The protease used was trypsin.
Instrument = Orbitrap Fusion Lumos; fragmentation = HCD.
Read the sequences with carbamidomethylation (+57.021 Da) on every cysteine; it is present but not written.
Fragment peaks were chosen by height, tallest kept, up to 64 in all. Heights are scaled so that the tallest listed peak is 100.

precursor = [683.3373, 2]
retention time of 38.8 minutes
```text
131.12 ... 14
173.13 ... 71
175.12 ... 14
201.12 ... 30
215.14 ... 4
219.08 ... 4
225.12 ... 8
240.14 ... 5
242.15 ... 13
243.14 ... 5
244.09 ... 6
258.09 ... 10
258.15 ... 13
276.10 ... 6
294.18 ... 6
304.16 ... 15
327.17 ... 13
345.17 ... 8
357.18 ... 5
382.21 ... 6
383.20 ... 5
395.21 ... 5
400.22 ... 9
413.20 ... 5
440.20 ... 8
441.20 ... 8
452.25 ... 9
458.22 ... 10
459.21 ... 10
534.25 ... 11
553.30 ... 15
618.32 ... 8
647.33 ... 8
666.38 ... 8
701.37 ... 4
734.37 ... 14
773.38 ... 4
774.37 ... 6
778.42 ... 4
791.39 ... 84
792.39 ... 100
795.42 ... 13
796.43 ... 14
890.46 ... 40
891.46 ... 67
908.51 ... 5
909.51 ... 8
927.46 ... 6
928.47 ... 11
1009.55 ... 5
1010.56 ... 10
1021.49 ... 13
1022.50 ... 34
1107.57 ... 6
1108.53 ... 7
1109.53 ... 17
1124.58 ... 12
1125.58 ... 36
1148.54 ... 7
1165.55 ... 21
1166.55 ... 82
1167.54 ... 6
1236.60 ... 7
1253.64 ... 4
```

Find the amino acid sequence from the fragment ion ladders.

Precursor record: m/z 683.3373 | charge 2+ | neutral mass 1364.660 Da.

The y ions, taken from the C-terminus, build up from water plus a proton (19.018):
y1 175.12: +156.10 = R
y2 304.16: +129.04 = E
y4 534.25: +230.09 = perhaps E + T, or M + V (order unknown)
y5 647.33: +113.08 = L/I
y6 734.37: +87.04 = S
y7 791.39: +57.02 = G
y8 890.46: +99.07 = V
y9 1021.49: +131.03 = M
y10 1108.53: +87.04 = S
y11 1165.55: +57.02 = G
Delta (MH+ - last y): 200.12 = perhaps L/I + S, or T + V (order unknown)

b series (read from the N-terminus; start 1.007, a proton):
b2 201.12: +200.11 = perhaps L/I + S, or T + V (order unknown)
b3 258.15: +57.03 = G
b4 345.17: +87.02 = S

Result: [200.11]GSMVGSL[230.09]ER, incomplete where a mass is shown. Mass does not tell L from I, so L stands for either.

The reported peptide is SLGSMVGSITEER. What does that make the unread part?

200.11 Da is SL, whose residues add up to 200.116.
230.09 Da is TE, whose residues add up to 230.090.
The peptide's calculated mass is 1364.661 Da.

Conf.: high
Peak identities: 791.39 = y7, 173.13 = a2, 890.46 = y8, 201.12 = b2, 1165.55 = y11, 304.16 = y2, 175.12 = y1, 734.37 = y6, 1021.49 = y9, 327.17 = b4-H2O, 258.15 = b3, 534.25 = y4, 258.09 = GSM-H2O internal, 345.17 = b4, 647.33 = y5, 1108.53 = y10, 276.10 = GSM internal, 240.14 = b3-H2O, 773.38 = y7-H2O